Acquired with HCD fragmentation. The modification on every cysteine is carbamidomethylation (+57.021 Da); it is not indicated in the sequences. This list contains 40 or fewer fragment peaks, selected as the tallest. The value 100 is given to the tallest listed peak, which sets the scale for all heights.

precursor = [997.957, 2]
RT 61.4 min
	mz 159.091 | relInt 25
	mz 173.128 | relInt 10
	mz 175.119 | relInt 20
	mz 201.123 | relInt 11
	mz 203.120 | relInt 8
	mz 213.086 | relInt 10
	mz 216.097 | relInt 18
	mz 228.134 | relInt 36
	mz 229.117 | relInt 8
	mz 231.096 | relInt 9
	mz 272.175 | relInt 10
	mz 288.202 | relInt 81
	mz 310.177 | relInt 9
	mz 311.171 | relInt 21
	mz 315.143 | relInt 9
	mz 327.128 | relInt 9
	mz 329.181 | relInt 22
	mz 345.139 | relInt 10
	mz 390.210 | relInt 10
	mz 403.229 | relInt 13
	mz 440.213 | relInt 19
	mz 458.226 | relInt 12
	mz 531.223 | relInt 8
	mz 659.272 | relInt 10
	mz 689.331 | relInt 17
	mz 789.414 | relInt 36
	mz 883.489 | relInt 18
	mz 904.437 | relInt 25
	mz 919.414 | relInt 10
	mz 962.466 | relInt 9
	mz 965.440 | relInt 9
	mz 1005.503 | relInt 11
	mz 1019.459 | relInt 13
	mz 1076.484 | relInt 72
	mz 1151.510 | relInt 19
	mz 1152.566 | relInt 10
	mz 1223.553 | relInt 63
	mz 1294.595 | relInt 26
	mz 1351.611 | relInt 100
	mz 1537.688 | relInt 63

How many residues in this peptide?
Peptide length = 18 residues.

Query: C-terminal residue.
Arginine, i.e. R.

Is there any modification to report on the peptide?
The answer is no.

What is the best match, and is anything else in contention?
INTEWGAFGDDGSLEDIR (prob. 99%)

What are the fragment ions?
| m/z | ion |
|---|---|
| 175.119 | y_1 |
| 288.202 | y_2 |
| 403.229 | y_3 |
| 789.414 | y_7 |
| 904.437 | y_8 |
| 1019.459 | y_9 |
| 1076.484 | y_10 |
| 1223.553 | y_11 |
| 1294.595 | y_12 |
| 1351.611 | y_13 |
| 1537.688 | y_14 |
| 228.134 | b_2 |
| 329.181 | b_3 |
| 458.226 | b_4 |
| 311.171 | b_3-18 |
| 440.213 | b_4-18 |
| 173.128 | SL-28 internal |
| 201.123 | SL internal |
| 213.086 | TE-18 internal |
| 216.097 | NT internal |
| 229.117 | DI internal |
| 231.096 | TE internal |
| 315.143 | WGA internal |
| 327.128 | NTE-18 internal |
| 345.139 | NTE internal |
| 531.223 | NTEW internal |
| 159.091 | W immonium |